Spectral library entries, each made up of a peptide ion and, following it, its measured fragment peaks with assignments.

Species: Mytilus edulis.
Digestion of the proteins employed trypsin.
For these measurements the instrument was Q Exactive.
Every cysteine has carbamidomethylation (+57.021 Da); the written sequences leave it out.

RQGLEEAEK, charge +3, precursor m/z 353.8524
86.097	100 (L/I immonium)
342.188	98 (b3)
102.055	44 (E immonium)
84.045	36 (E-H2O immonium)
129.102	34 (y1-H2O)
147.113	33 (y1)
427.277	31 (a4)
455.272	30 (b4)
84.081	30 (K-NH3 immonium)
314.193	25 (a3)
258.145	23 (y2-H2O)
130.086	22 (y1-NH3)
347.192	22 (y3)
285.166	17 (b2)
476.235	15 (y4)
605.278	15 (y5)
587.266	14 (y5-H2O)
276.155	12 (y2)
458.224	12 (y4-H2O)
325.161	11 (b3-NH3)
201.087	11 (int(EA))
112.087	9 (R-NH3 immonium)
130.050	8
584.315	8 (b5)
312.119	7 (int(EEA-H2O))
240.133	7
157.108	7
241.081	7 (int(EE-H2O))
173.092	6 (int(EA-CO))
410.254	6
556.320	6 (a5)
143.118	5
259.091	5 (int(EE))
155.081	5
183.077	4 (int(EA-H2O))
569.254	4
134.574	4 (b2-NH3++)
284.123	4
129.090	4
257.172	3 (a2)
110.072	3
297.166	3
214.142	3
268.140	3 (b2-NH3)
213.087	3
438.248	3 (b4-NH3)
120.577	3
195.076	3
171.598	3 (b3++)
175.119	3
231.097	2 (int(EE-CO))
330.129	2 (int(EEA))
136.075	2
120.081	2
139.098	2
101.071	2 (Q immonium)
114.103	2
129.112	2 (a1)
266.114	2
129.066	2
74.061	2 (y1++)
173.128	2
101.107	2 (K immonium)
440.215	2
Chance of being right: 99%

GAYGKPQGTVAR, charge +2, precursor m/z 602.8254
728.405	100 (y7)
129.102	51
136.076	34 (Y immonium)
186.124	30 (int(GK))
732.363	22
661.329	13
860.422	13 (b9)
913.521	12 (y9)
532.285	12
84.081	10 (K-NH3 immonium)
175.119	9 (y1)
101.071	9 (a2)
216.097	8
145.061	8
349.186	7 (int(YGK))
843.394	6 (b9-NH3)
431.235	5
233.124	5
200.103	5
364.706	5 (y7++)
84.045	5 (Q-NH3 immonium)
344.156	4
503.293	4 (y5)
856.491	4 (y8)
486.238	4
1076.579	4 (y10)
171.076	4
428.752	4 (y8++)
129.066	3 (b2)
710.394	3 (y7-H2O)
711.378	3 (y7-NH3)
360.199	3
972.453	3
110.072	3
631.350	3 (y6)
226.118	3 (int(PQ))
349.151	3 (b4)
971.446	2
842.406	2 (b9-H2O)
321.157	2 (a4)
477.229	2
485.738	2
455.193	2
292.128	2 (b3)
343.171	2 (b7-NH3++)
311.136	2
538.798	2 (y10++)
283.138	1 (int(PQG))
988.473	1
272.135	1
539.287	1
257.124	1
274.118	1 (b3-H2O)
922.462	1
477.724	1
141.102	1
158.092	1 (y1-NH3)
361.181	1
117.066	1
644.303	1
668.373	1
326.145	1
457.263	1 (y9++)
Chance of being right: 99%

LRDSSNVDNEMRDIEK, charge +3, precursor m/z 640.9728
673.323	100 (b6)
766.838	96 (b13++)
888.406	63 (b15++ isotope)
887.418	58 (b8)
887.901	48 (b15++)
873.903	33
1149.516	28 (y9)
147.112	26 (y1)
676.312	26
1034.492	23 (y8)
559.283	20 (b5)
258.144	20 (y2-H2O)
758.328	17 (b13-NH3++)
730.846	16
791.401	16 (y6)
862.412	15
896.906	15
823.384	14 (b14++)
645.324	14 (a6)
1130.510	14 (b10)
253.165	14 (b2-NH3)
772.392	13 (b7)
744.396	13 (a7)
1132.494	12 (y9-NH3)
517.750	12 (y8++)
240.133	12
1131.493	12 (y9-H2O)
635.299	11 (p-NH3+++)
775.382	11
360.100	11
204.133	11
646.263	11
920.452	11 (y7)
896.415	10
317.217	10
809.377	10
276.154	9 (y2)
879.384	9 (b15-NH3++)
856.380	9
860.378	9
761.287	9
396.205	9 (y6++)
1001.453	8 (b9)
389.237	8 (y3)
472.250	8 (b4)
656.300	8 (b6-NH3)
709.330	8 (b12++)
774.355	8
385.217	8 (b3)
841.332	8
245.077	8
1017.467	7 (y8-NH3)
741.348	7
1102.497	7
175.118	7
663.308	7
933.453	7
792.390	7
541.271	7 (b5-H2O)
504.269	6 (y4)
159.112	6
561.284	6
136.075	6
780.353	6
Chance of being right: 99%

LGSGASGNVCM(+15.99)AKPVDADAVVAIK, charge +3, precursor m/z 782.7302
1097.617	100 (y11)
430.301	25 (y4)
980.992	24 (y19++)
331.233	22 (y3)
171.112	19 (b2)
498.218	18 (int(PVDAD))
937.476	16 (y18++)
948.990	16 (y19-CH4SO++)
901.498	16 (y9)
668.322	14
802.412	14 (y15++)
260.196	14 (y2)
600.406	14 (y6)
273.119	14 (int(GSGA))
786.476	14 (y8)
838.429	13
1225.703	13 (y12)
245.123	13
716.812	12
569.253	12 (int(PVDADA))
184.071	11 (int(GSG-H2O))
1085.543	10
905.981	9 (y18-CH4SO++ isotope)
312.155	9 (int(PVD))
308.073	9 (int(CM(+15.99)))
549.310	8 (y11++)
1117.045	8 (y23++)
340.197	8
259.103	8 (int(SGN))
768.390	8
507.201	8 (int(CM(+15.99)AK))
169.133	8 (int(PV-CO))
767.385	7
852.439	7
216.097	7 (int(SGA))
1045.016	7 (y21++)
379.110	7 (int(CM(+15.99)A))
368.190	7 (b5-H2O)
197.128	7 (int(PV))
909.461	7
739.362	7
905.476	6 (y18-CH4SO++)
1088.535	6 (y22++)
202.081	6 (int(GSG))
358.208	6
1539.777	6
1013.519	6
1056.532	6 (y22-CH4SO++)
171.076	6
358.171	6 (int(SGNV))
373.133	6 (int(DADA))
673.289	6
1297.746	6 (y13 isotope)
613.358	5 (y12++)
472.203	4
851.946	4 (y16++)
1072.526	4
258.143	4 (b3)
341.182	4
1296.746	4 (y13)
1016.515	4 (y20++)
1000.565	4 (y10)
1085.040	3
529.369	3 (y5)
Chance of being right: 99%

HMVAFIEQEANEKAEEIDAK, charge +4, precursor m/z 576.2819
586.279	100 (b5)
439.212	53 (b4)
939.493	51
218.149	40 (y2)
775.383	40 (y7)
558.286	35 (a5)
186.123	32
269.106	31 (b2)
826.412	31
729.343	29 (y13-NH3++)
699.363	28 (b6)
368.176	25 (b3)
909.944	23
893.466	21
333.177	21 (y3)
240.097	20 (int(EQ-H2O))
350.163	19 (b3-H2O)
836.407	19
695.367	18
687.325	18 (y6-NH3)
230.149	17
903.485	17 (y8)
341.218	16
743.869	16
193.108	15
779.385	15
609.303	15 (y11++)
765.393	13
828.404	12 (b7)
214.118	12
487.208	12
704.342	11 (y6)
408.227	11
784.856	11
553.232	11
671.367	10 (a6)
258.107	10 (int(EQ))
622.800	10
1146.556	10 (y10)
666.317	10
892.458	10
643.979	9
200.139	9 (y2-H2O)
175.118	9
904.474	9
356.170	9
327.201	9
215.138	9
673.825	9 (y12++)
793.361	8 (y14-H2O++)
728.847	8 (y13-H2O++)
241.081	8
185.128	8
201.122	8 (y2-NH3)
573.785	8 (y10++)
173.091	8
594.323	8
665.319	8
446.259	8 (y4)
369.139	8
802.375	7 (y14++)
169.096	7
430.228	7
1217.588	7 (y11)
Chance of being right: 99%

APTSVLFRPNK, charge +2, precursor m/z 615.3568
229.118	100
86.097	88 (L/I immonium)
141.102	84 (a2)
774.460	82 (y6)
1061.609	81 (y9)
169.097	73 (b2)
661.373	70 (y5)
960.562	70 (y8)
774.341	63
175.119	60
887.427	54
129.102	49 (y1-H2O)
201.123	44
873.529	42 (y7)
500.303	39
474.244	37
136.075	37
558.323	34
1000.503	31
299.170	30
487.260	30
185.165	30
789.462	28
579.834	27 (y10++)
703.309	26
120.081	25 (F immonium)
110.072	25
342.202	25
833.484	23
969.508	22
999.602	21
962.468	21
1001.519	19
171.112	19
158.092	19
270.145	19 (b3)
230.077	18
213.159	18
147.112	18 (y1)
199.180	17
186.087	17
233.132	17
788.462	17
159.091	16
902.548	16
932.558	16
514.311	16 (y4)
933.500	16
199.108	15
660.369	15
339.166	14 (b4-H2O)
358.208	14 (y3)
918.440	14
613.302	14
268.128	14
102.055	13
130.086	13 (y1-NH3)
1032.499	13
244.165	13
747.364	13
646.362	13
1030.499	12
256.128	12
657.330	12
Chance of being right: 99%